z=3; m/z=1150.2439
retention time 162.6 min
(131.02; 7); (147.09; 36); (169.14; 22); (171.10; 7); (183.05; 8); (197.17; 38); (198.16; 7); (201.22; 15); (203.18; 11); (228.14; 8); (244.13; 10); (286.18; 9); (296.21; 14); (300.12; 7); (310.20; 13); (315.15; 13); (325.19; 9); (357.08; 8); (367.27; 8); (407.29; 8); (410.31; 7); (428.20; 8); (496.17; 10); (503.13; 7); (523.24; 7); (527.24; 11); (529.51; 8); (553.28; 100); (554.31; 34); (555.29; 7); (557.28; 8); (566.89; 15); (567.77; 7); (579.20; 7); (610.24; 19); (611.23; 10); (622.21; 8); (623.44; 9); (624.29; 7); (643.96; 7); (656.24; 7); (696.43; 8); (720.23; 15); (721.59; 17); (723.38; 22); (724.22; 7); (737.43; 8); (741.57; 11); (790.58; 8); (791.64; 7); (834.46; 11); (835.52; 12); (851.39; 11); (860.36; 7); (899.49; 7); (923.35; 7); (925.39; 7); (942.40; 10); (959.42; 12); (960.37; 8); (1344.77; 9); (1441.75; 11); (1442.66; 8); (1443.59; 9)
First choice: ATMAQNENVVVQPVVAENIPVIPLSDS(ph)PPPSR
Certainty: 90%
Calculated monoisotopic mass: 3447.7109 Da
Backbone bonds with an ion: 11 of 31
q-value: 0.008
Precursor neutral mass: 3447.710 Da
Matched peaks:
244.13  y2-18
286.18  b3-18
357.08  b4-18
503.13  b5
553.28  y5
554.31  y5+i
566.89  y10^2
623.44  y11^2
720.23  y6
721.59  y13^2
737.43  y7-98
741.57  b14^2
860.36  b8
899.49  y16^2
942.40  b9-17
959.42  b9
960.37  b9+i
1344.77  y12
1441.75  y13
1442.66  y13+i

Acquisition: Digestion protease: trypsin. Frag. method: HCD. Fragment masses are of low resolution, good to about 0.5 m/z.